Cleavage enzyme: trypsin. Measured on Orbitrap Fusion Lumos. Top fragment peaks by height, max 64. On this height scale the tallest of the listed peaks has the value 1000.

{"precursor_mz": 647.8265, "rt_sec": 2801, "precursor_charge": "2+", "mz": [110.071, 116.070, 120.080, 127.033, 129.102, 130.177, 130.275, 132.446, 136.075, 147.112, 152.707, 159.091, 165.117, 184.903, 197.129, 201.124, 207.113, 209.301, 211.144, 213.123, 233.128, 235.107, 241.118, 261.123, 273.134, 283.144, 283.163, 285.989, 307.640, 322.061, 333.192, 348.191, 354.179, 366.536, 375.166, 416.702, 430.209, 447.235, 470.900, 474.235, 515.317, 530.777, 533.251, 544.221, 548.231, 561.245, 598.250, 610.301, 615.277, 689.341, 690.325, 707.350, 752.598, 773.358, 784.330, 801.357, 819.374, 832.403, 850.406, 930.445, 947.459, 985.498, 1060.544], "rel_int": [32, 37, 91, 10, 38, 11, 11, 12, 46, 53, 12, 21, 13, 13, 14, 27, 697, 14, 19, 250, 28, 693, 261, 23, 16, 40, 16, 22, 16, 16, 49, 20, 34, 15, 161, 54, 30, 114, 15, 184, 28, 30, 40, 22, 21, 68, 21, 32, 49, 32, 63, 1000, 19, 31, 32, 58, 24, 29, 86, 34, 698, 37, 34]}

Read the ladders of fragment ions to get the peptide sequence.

Precursor m/z 647.8265, charge 2+, neutral mass 1293.638 Da.

y series, read from the C-terminus, starting from water plus a proton (19.018):
y1 147.112: +128.094 = K
y2 333.192: +186.080 = W
y3 447.235: +114.043 = N
y4 610.301: +163.066 = Y
y5 707.350: +97.049 = P
y6 850.406: +143.056 = E(+14.02)
y7 947.459: +97.053 = P
y8 1060.544: +113.085 = L/I
How far from the last y ion to MH+? 234.10 = a gap (could be A + Y, or F + S, or H + P, in either order)

b ladder, read from the N-terminal end, beginning with a proton (1.007):
b2 235.107: +234.100 = a gap (could be A + Y, or F + S, or H + P, in either order)
b3 348.191: +113.084 = L/I

That gives [234.100]LPE(+14.02)PYNWK; these steps do not settle the rest. Mass does not tell L from I, so L stands for either.

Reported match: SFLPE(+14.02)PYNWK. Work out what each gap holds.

234.100: SF, 234.100 by calculation
Total: 1293.639 Da calculated, 1293.638 Da from the precursor.

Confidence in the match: strong
Fragment assignments: imm. F (120.08) | y1-H2O (129.10) | imm. Y (136.08) | y1 (147.11) | imm. W (159.09) | a2 (207.11) | int LP (211.14) | int PE(+14.02)-CO (213.12) | int PY-CO (233.13) | b2 (235.11) | int PE(+14.02) (241.12) | int PY (261.12) | y2 (333.19) | b3 (348.19) | y5^2 (354.18) | int PYN (375.17) | y6-H2O^2 (416.70) | y3-NH3 (430.21) | y3 (447.24) | y7^2 (474.24) | y8^2 (530.78) | int PYNW (561.25) | y4 (610.30) | int PE(+14.02)PYN (615.28) | y5-NH3 (690.33) | y5 (707.35) | int PE(+14.02)PYNW (801.36) | y6-H2O (832.40) | y6 (850.41) | y7 (947.46) | y8 (1060.54)